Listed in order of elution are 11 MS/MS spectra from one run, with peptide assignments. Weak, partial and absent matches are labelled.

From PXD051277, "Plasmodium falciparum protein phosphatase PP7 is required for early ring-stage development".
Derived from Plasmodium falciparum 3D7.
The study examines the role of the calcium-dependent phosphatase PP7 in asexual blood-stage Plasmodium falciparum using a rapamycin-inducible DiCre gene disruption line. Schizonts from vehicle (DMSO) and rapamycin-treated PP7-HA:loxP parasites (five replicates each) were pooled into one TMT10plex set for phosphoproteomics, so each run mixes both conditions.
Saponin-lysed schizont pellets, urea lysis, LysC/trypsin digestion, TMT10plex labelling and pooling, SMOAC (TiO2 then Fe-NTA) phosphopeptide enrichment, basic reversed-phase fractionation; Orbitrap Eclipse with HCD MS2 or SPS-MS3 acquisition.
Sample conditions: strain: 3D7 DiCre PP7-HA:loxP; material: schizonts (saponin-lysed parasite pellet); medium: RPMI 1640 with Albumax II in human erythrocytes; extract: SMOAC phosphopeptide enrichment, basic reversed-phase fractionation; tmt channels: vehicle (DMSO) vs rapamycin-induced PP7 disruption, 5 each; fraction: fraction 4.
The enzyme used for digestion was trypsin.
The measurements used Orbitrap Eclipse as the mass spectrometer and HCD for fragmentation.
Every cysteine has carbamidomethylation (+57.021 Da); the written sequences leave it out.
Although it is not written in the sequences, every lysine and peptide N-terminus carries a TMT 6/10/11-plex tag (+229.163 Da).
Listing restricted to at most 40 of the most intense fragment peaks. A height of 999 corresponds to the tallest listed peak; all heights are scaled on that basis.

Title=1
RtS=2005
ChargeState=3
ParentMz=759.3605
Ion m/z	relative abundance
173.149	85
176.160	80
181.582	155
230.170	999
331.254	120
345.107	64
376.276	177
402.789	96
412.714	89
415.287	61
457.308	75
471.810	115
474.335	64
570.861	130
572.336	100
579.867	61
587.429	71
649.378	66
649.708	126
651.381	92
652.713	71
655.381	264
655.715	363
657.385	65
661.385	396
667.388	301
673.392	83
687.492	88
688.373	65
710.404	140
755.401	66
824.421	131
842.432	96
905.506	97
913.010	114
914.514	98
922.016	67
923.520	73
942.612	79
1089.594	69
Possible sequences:
#1 ARDGGSS(ph)PTS(ph)S(ph)AKK: speculative, 15%
#2 ARDGGS(ph)S(ph)PTSS(ph)AKK: speculative, 15%
#3 ARDGGS(ph)S(ph)PTS(ph)SAKK: speculative, 10%
#4 ARDGGS(ph)SPTS(ph)S(ph)AKK: speculative, 10%
Same sequence; the site is what is uncertain.
Fragment assignments under the best match:
- tag ion, 230.170
- y1, 376.276
- y3(2+), 402.789
- b2, 457.308
- b3, 572.336
- b6-H2O, 755.401
- b7-H3PO4, 842.432

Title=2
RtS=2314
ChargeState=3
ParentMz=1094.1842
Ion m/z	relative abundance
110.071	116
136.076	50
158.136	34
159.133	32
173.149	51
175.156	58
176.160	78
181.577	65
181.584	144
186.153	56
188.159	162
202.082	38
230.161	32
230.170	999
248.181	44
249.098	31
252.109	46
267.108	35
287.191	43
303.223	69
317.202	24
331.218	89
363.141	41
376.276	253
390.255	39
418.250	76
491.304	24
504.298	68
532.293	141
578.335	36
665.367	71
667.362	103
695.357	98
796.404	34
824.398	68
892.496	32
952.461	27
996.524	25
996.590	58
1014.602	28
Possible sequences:
#1 TSNYEQS(ph)NNTNSKDEHNISSDK selected as M+1: tentative, 50%
#2 TSNYEQSNNTNS(ph)KDEHNISSDK selected as M+1: speculative, 25%
#3 TSNYEQSNNT(ph)NSKDEHNISSDK selected as M+1: speculative, 20%
Same sequence; the site is what is uncertain.
Fragment assignments under the best match:
- Imm-H, 110.071
- Imm-Y, 136.076
- tag ion, 230.170
- a1, 303.223
- b1, 331.218
- y1, 376.276
- a2, 390.255
- b2, 418.250
- y2, 491.304
- a3, 504.298
- b3, 532.293
- y3, 578.335
- y4, 665.367
- a4, 667.362
- b4, 695.357
- a5, 796.404
- b5, 824.398
- y6, 892.496
- b6, 952.461

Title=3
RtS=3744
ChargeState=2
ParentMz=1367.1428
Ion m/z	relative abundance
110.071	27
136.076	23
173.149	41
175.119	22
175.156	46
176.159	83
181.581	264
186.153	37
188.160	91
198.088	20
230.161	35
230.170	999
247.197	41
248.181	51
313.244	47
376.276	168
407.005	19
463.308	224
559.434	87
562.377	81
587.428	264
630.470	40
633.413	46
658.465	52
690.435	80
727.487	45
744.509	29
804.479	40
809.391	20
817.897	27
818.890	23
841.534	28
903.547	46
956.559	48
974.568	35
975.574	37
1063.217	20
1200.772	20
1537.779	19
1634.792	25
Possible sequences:
#1 KAS(ph)NDSYENS(ph)DVNGAVSK selected as M+1: speculative, 20%
#2 KAS(ph)NDSY(ph)ENSDVNGAVSK selected as M+1: speculative, 15%
#3 KASNDS(ph)YENS(ph)DVNGAVSK selected as M+1: speculative, 15%
#4 KAS(ph)NDS(ph)YENSDVNGAVSK selected as M+1: speculative, 15%
Same sequence; the site is what is uncertain.
Fragment assignments under the best match:
- Imm-Y, 136.076
- tag ion, 230.170
- y1, 376.276
- y2, 463.308
- a1, 559.434
- y3, 562.377
- b1, 587.428
- a2, 630.470
- y4, 633.413
- b2, 658.465
- y5, 690.435
- b3-H3PO4, 727.487
- y6, 804.479
- b4-H3PO4, 841.534
- y7, 903.547
- b5-H3PO4, 956.559

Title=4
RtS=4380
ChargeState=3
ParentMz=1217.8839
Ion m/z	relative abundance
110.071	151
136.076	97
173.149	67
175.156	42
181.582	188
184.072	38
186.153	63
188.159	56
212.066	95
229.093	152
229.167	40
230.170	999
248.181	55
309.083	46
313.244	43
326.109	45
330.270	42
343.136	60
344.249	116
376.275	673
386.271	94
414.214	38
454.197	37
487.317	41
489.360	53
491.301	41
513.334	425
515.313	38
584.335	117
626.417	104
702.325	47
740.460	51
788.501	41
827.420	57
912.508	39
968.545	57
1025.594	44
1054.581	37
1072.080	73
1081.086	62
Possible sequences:
#1 RESS(ph)S(ph)SLLYNNNNN(deam)NNMNNINNNIHK: speculative, 10%
#2 RESS(ph)S(ph)SLLYN(deam)NNNNNNMNNINNNIHK: speculative, 10%
#3 RESS(ph)S(ph)SLLYNNNN(deam)NNNMNNINNNIHK: speculative, 5%
#4 RESS(ph)S(ph)SLLYNNNNNN(deam)NMNNINNNIHK: speculative, 5%
Fragment assignments under the best match:
- Imm-H, 110.071
- Imm-Y, 136.076
- int. NN, 229.093
- tag ion, 230.170
- int. NNN, 343.136
- y1, 376.275
- b1, 386.271
- a2, 487.317
- y2, 513.334
- b2, 515.313
- b3-H2O, 584.335
- y3, 626.417
- y4, 740.460
- y6, 968.545

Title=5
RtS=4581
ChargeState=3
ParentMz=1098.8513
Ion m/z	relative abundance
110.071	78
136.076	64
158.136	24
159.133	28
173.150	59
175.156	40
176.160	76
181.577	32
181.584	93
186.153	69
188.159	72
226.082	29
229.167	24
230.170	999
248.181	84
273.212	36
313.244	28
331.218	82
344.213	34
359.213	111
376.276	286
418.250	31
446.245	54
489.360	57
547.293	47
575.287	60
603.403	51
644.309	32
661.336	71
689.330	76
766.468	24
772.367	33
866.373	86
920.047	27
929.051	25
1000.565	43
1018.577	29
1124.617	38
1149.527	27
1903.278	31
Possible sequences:
#1 ESENM(ox)TFETKDS(ph)TDAGTEYNIK selected as M+1: speculative, 35%
#2 ESENM(ox)T(ph)FETKDSTDAGTEYNIK selected as M+1: speculative, 20%
#3 ESENM(ox)TFETKDST(ph)DAGTEYNIK selected as M+1: speculative, 15%
#4 ESENM(ox)TFET(ph)KDSTDAGTEYNIK selected as M+1: speculative, 15%
Same sequence; the site is what is uncertain.
Fragment assignments under the best match:
- Imm-Y, 136.076
- tag ion, 230.170
- a1, 331.218
- b1, 359.213
- y1, 376.276
- a2, 418.250
- b2, 446.245
- y2, 489.360
- a3, 547.293
- b3, 575.287
- y3, 603.403
- a4, 661.336
- b4, 689.330
- y4, 766.468
- b5-CH4SO, 772.367
- y8, 1124.617
- b8-CH4SO, 1149.527

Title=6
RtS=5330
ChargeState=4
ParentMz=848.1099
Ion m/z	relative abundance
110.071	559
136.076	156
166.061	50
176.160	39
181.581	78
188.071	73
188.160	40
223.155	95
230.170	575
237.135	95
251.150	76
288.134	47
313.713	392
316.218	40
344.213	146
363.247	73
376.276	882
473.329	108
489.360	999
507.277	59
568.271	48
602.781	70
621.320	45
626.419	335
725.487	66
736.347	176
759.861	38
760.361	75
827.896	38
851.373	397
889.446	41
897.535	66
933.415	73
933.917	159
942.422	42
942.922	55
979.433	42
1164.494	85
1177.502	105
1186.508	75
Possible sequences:
#1 NYNDDQRS(ph)LSNYSDTS(ph)Y(ph)GDVHLK: speculative, 15%
#2 NYNDDQRS(ph)LSNYSDT(ph)S(ph)YGDVHLK: speculative, 10%
#3 NYNDDQRS(ph)LSNYSDT(ph)SY(ph)GDVHLK: speculative, 10%
#4 NYNDDQRS(ph)LSNYS(ph)DTS(ph)YGDVHLK: speculative, 5%
Same sequence; the site is what is uncertain.
Fragment assignments under the best match:
- Imm-H, 110.071
- Imm-Y, 136.076
- int. HL-CO, 223.155
- tag ion, 230.170
- int. VH, 237.135
- int. HL, 251.150
- y3(2+), 313.713
- a1, 316.218
- b1, 344.213
- y4(2+), 363.247
- y1, 376.276
- y2, 489.360
- b2, 507.277
- b7(2+), 568.271
- b8-H3PO4(2+), 602.781
- b3, 621.320
- y3, 626.419
- y4, 725.487
- b4, 736.347
- b11-H3PO4(2+), 759.861
- b5, 851.373
- y6, 897.535
- b14-H3PO4(2+), 942.422
- b14-H3PO4(2+) isotope, 942.922
- b6, 979.433

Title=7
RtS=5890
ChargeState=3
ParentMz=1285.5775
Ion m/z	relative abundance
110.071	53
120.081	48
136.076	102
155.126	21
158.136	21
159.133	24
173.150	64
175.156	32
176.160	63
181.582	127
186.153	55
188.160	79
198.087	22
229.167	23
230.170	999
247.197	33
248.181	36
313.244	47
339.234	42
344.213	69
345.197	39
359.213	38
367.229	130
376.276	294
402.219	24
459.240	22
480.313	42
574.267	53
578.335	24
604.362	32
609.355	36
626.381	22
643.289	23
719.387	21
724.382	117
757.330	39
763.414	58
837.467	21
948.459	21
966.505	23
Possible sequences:
#1 HLEDLERS(ph)NS(ph)DIYS(ph)ESQKFDNASDK: speculative, 10%
#2 HLEDLERS(ph)NS(ph)DIYSES(ph)QKFDNASDK: speculative, 10%
#3 HLEDLERSNS(ph)DIY(ph)S(ph)ESQKFDNASDK: speculative, 10%
#4 HLEDLERSNSDIY(ph)S(ph)ES(ph)QKFDNASDK: speculative, 10%
Same sequence; the site is what is uncertain.
Fragment assignments under the best match:
- Imm-H, 110.071
- Imm-F, 120.081
- Imm-Y, 136.076
- tag ion, 230.170
- a1, 339.234
- b1, 367.229
- y1, 376.276
- b2, 480.313
- y3, 578.335
- b3, 609.355
- b4, 724.382
- y5, 763.414
- b5, 837.467
- b6, 966.505

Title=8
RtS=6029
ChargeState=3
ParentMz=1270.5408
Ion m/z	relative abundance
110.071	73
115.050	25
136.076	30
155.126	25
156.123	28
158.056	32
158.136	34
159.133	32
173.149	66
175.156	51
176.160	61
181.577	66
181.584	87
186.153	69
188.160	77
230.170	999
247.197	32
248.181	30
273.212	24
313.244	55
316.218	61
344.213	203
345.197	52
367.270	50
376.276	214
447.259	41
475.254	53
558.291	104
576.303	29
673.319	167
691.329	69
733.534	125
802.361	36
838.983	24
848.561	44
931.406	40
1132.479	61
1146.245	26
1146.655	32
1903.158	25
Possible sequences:
#1 NMTDEES(ph)NVIS(ph)MS(ph)EGKDS(ph)NDDKK: speculative, 30%
#2 NMT(ph)DEESNVIS(ph)MS(ph)EGKDS(ph)NDDKK: speculative, 10%
Same sequence; the site is what is uncertain.
Fragment assignments under the best match:
- tag ion, 230.170
- a1, 316.218
- b1, 344.213
- y2(2+), 367.270
- y1, 376.276
- a2, 447.259
- b2, 475.254
- b3-H2O, 558.291
- b3, 576.303
- b4-H2O, 673.319
- b4, 691.329
- y2, 733.534
- b5-H2O, 802.361
- y3, 848.561
- b6-H2O, 931.406
- b8-H3PO4, 1132.479
- y6-H3PO4, 1146.655

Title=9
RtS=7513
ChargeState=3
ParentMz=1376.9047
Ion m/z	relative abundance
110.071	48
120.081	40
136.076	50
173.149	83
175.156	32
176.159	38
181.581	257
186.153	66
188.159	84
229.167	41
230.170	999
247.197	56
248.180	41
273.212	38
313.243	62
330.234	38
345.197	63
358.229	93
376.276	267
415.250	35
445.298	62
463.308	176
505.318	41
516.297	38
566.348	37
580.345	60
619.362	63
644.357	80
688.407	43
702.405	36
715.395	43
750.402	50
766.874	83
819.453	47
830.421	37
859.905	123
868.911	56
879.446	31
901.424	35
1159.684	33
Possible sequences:
#1 QGTQASKPFLSSADNEEDEES(ph)S(ph)FS(ph)S(ph)NDSK: speculative, 10%
#2 QGTQASKPFLS(ph)SADNEEDEES(ph)S(ph)FSS(ph)NDSK: speculative, 5%
#3 QGTQASKPFLSS(ph)ADNEEDEES(ph)S(ph)FSS(ph)NDSK: speculative, 5%
#4 QGTQASKPFLS(ph)SADNEEDEES(ph)S(ph)FS(ph)SNDSK: speculative, 5%
Same sequence; the site is what is uncertain.
Fragment assignments under the best match:
- Imm-F, 120.081
- tag ion, 230.170
- a1, 330.234
- b1, 358.229
- y1, 376.276
- b2, 415.250
- y2-H2O, 445.298
- y2, 463.308
- b3, 516.297
- b7(2+), 580.345
- b4, 644.357
- b9(2+), 702.405
- b5, 715.395
- b7, 1159.684

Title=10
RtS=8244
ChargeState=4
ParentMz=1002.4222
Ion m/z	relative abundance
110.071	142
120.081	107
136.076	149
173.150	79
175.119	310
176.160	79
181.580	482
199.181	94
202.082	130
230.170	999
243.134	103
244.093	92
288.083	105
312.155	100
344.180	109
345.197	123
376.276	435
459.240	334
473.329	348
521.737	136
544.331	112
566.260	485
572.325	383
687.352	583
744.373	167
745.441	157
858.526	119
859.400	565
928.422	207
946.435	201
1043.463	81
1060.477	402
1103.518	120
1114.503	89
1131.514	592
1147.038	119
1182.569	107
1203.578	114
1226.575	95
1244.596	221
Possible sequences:
#1 DNLDGDSNAIIES(ph)INEVM(ox)NAEDASS(ph)VS(ph)ERRDR: speculative, 25%
#2 DNLDGDSNAIIES(ph)INEVM(ox)NAEDAS(ph)SVS(ph)ERRDR: speculative, 25%
#3 DNLDGDSNAIIES(ph)INEVM(ox)NAEDAS(ph)S(ph)VSERRDR: speculative, 20%
#4 DNLDGDSNAIIESINEVM(ox)NAEDAS(ph)S(ph)VS(ph)ERRDR: speculative, 15%
Same sequence; the site is what is uncertain.
Fragment assignments under the best match:
- y1, 175.119
- int. SN, 202.082
- tag ion, 230.170
- int. IE, 243.134
- int. NE, 244.093
- int. DGD, 288.083
- b1, 345.197
- b2, 459.240
- a3, 544.331
- b3, 572.325
- b4, 687.352
- b5, 744.373
- b6, 859.400
- b7-H2O, 928.422
- b7, 946.435
- b8, 1060.477
- a9, 1103.518
- b9, 1131.514
- b10-H2O, 1226.575
- b10, 1244.596

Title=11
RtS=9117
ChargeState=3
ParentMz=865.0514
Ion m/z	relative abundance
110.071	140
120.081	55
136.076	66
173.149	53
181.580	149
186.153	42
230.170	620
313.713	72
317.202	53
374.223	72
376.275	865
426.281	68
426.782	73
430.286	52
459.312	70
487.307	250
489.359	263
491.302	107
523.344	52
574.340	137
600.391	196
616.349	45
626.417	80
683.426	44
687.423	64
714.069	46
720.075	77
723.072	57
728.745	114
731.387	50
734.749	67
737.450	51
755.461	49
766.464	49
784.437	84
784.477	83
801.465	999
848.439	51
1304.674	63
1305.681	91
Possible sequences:
#1 SGILT(ph)TLS(ph)S(ph)LS(ph)NDEHIK: tentative, 55%
#2 SGILTT(ph)LS(ph)S(ph)LS(ph)NDEHIK: speculative, 35%
Same sequence; the site is what is uncertain.
Fragment assignments under the best match:
- Imm-H, 110.071
- tag ion, 230.170
- y3(2+), 313.713
- b1, 317.202
- b2, 374.223
- y1, 376.275
- a3, 459.312
- b3, 487.307
- y2, 489.359
- b4, 600.391
- y3, 626.417
- b5-H3PO4, 683.426
- y4-H2O, 737.450
- y4, 755.461
- b6-H3PO4, 784.477